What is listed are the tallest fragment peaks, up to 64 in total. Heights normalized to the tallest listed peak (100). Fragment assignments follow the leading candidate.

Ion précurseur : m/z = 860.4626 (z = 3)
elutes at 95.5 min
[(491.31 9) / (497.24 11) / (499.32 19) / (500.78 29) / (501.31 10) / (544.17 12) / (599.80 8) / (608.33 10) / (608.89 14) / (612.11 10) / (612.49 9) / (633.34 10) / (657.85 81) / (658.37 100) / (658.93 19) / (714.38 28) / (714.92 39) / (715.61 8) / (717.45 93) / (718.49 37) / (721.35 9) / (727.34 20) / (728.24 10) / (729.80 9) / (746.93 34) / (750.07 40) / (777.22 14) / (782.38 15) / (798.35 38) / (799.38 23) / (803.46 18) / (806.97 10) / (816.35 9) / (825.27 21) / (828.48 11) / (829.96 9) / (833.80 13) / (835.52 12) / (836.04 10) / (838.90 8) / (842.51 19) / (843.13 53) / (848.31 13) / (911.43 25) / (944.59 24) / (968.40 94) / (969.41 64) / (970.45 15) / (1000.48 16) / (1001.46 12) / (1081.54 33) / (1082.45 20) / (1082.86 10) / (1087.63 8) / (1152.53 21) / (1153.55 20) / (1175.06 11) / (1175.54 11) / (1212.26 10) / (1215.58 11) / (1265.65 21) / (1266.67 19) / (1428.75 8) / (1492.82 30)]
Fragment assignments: [(968.40, "y9"), (717.45, "b4"), (657.85, "b10^2"), (969.41, "y9+i"), (750.07, "b12^2"), (798.35, "y7"), (718.49, "b4+i"), (746.93, "y14^2"), (1081.54, "y10"), (1492.82, "y14"), (714.38, "b11^2"), (911.43, "y8"), (799.38, "y7+i"), (1152.53, "y11"), (1265.65, "y12"), (1082.45, "y10+i"), (727.34, "y6"), (1153.55, "y11+i"), (1266.67, "y12+i"), (1000.48, "b7"), (1001.46, "b7+i"), (497.24, "y4"), (1215.58, "b9"), (728.24, "y6+i"), (633.34, "y12^2"), (491.31, "b2"), (1087.63, "b8")]
Peptide matches:
* [+304.2071]-ADLLPDASQVLALGLADDQHGR	very strong
Modifications: a TMTpro tag on the N-terminus
Molecular formula: C105[13C]7H184N30[15N]2O37
Calculated mass: 2578.3676 Da
Mass error: -0.6 ppm
Backbone bonds with an ion: 13 of 21
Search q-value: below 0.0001
Stretches of unproven order: A1-D2, P5-A7, Q19-R22

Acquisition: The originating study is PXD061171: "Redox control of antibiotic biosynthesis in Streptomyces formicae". Derived from Streptomyces formicae. Experimental condition: material: whole-cell biomass; medium: SFM agar; time: 5 days growth. The digestion used trypsin. Acquisition details: instrument Orbitrap Eclipse, fragmentation CID. Fragment masses are of low resolution, good to about 0.5 m/z.